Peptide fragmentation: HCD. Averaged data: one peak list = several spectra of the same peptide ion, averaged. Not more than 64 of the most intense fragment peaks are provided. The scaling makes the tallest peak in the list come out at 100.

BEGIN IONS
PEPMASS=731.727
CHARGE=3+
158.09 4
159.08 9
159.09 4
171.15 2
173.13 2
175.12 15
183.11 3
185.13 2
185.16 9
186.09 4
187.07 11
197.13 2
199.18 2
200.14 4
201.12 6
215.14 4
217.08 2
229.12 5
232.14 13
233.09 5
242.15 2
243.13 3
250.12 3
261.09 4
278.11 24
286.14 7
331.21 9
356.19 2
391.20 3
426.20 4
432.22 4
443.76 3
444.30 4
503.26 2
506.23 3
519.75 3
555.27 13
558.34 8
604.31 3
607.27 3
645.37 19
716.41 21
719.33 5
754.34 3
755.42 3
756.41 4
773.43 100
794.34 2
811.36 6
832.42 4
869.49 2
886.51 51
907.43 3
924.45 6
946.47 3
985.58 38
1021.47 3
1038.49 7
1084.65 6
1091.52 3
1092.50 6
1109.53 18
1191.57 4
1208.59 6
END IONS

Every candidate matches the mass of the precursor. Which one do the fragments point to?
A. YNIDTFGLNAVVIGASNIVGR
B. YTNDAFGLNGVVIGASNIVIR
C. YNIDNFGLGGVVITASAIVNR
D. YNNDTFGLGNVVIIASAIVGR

It is A, YNIDTFGLNAVVIGASNIVGR.

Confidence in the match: almost certain
Annotated peaks: 175.12: y1, 232.14: y2, 331.21: y3, 444.30: y4, 558.34: y5, 645.37: y6, 716.41: y7, 773.43: y8, 886.51: y9, 443.76: y9 2+, 985.58: y10, 1084.65: y11, 278.11: b2, 391.20: b3, 506.23: b4, 607.27: b5, 754.34: b6, 811.36: b7, 924.45: b8, 1038.49: b9, 1109.53: b10, 1208.59: b11, 158.09: y1-NH3, 755.42: y8-H2O, 756.41: y8-NH3, 869.49: y9-NH3, 261.09: b2-NH3, 794.34: b7-NH3, 907.43: b8-NH3, 1021.47: b9-NH3, 1091.52: b10-H2O, 1092.50: b10-NH3, 1191.57: b11-NH3, 250.12: a2, 159.08: int AS, 186.09: int NA, 201.12: int ID-CO, 217.08: int DT, 229.12: int ID, 242.15: int IGA, 356.19: int GLNA, 432.22: int FGLN